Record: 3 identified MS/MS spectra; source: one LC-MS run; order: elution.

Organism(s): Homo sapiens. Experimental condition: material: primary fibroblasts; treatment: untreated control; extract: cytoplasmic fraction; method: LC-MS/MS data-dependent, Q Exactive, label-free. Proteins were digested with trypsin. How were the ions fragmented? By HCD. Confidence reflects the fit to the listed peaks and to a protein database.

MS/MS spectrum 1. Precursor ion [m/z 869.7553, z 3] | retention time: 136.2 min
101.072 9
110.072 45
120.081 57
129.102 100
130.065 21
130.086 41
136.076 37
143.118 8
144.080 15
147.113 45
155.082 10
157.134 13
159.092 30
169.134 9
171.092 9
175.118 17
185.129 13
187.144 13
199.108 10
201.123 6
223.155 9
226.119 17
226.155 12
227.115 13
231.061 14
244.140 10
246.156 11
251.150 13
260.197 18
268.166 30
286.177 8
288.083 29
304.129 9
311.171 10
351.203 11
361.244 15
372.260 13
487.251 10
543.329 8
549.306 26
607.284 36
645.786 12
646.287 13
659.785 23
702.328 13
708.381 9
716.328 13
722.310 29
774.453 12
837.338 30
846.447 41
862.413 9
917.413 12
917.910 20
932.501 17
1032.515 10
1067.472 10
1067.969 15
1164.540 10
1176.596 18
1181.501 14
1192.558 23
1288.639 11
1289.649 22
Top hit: SRFTDDDKTDHLSWEWNLTIK (secure)
Intensity explained: 51%
Explained peaks: 129.102: y1-H2O; 120.081: imm F; 147.113: y1; 110.072: imm H; 130.086: y1-NH3; 607.284: b5; 159.092: imm W; 837.338: b7; 722.310: b6; 659.785: b11 2+; 917.910: b15 2+ 13C; 1176.596: y9; 260.197: y2; 1067.969: b17 2+ 13C; 361.244: y3; 1181.501: b10; 227.115: b2-NH3; 716.328: b12 2+; 774.453: y6; 917.413: b15 2+; 244.140: b2; 1067.472: b17 2+; 286.177: y5-NH3 2+

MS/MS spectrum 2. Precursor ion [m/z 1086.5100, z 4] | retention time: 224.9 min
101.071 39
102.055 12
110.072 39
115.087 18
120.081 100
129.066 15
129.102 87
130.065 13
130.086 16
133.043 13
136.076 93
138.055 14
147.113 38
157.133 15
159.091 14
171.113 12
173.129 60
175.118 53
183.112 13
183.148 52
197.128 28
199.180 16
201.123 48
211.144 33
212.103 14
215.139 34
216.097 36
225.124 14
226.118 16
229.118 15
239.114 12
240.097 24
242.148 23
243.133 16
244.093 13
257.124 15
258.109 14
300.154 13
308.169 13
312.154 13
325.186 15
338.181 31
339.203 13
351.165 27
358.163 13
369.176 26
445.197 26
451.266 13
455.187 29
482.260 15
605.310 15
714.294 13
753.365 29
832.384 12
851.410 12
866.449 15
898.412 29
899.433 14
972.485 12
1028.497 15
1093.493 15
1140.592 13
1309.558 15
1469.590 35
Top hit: ELGSIDGVQQISLEDALSSQEVEVAYIC(cam)SESSSHEDYIR (probable)
Intensity explained: 33%
Explained peaks: 136.076: imm Y; 175.118: y1; 110.072: imm H; 101.071: imm Q; 1469.590: y12; 215.139: a2; 753.365: b8-H2O; 369.176: b4-H2O; 243.133: b2; 1093.493: y9; 1309.558: y11; 482.260: b5-H2O; 899.433: b9; 225.124: b2-H2O; 300.154: b3; 133.043: imm C(cam); 451.266: y3; 358.163: internal LED; 1140.592: b11; 102.055: a1; 832.384: y6

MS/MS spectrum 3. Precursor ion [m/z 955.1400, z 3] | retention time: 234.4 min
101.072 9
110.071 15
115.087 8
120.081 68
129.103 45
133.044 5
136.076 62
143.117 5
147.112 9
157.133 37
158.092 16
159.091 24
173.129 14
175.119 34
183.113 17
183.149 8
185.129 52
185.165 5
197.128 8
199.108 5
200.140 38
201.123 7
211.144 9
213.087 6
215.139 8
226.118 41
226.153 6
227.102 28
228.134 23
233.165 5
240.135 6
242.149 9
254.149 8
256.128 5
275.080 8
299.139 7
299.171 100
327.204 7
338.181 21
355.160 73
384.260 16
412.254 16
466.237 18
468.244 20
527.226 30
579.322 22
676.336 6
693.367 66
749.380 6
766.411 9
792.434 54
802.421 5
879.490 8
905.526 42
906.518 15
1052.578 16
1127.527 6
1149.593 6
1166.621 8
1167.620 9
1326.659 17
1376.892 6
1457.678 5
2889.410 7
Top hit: ALNIPEQLPQWDMC(cam)NFLVNLQYR selected as M+1 (probable)
Intensity explained: 83%
Explained peaks: 299.171: b3; 355.160: internal PEQ; 120.081: imm F; 693.367: y5; 136.076: imm Y; 792.434: y6; 185.129: b2; 905.526: y7; 226.118: internal PQ; 200.140: internal LN-CO; 157.133: a2; 175.119: y1; 527.226: internal PQWD; 227.102: internal PE; 159.091: imm W; 228.134: internal LN; 579.322: y4; 338.181: y2; 468.244: internal IPEQ; 466.237: y3; 1326.659: y10; 384.260: a4; 158.092: y1-NH3; 1052.578: y8; 412.254: b4; 101.072: imm Q; 211.144: internal IP; 766.411: b7; 242.149: internal QL; 1167.620: y9 13C; 183.149: internal IP-CO; 1166.621: y9; 879.490: b8; 275.080: internal C(cam)N; 327.204: internal LVN; 676.336: y5-NH3; 1149.593: y9-NH3; 749.380: b7-NH3; 133.044: imm C(cam); 1457.678: y11; 199.108: internal PE-CO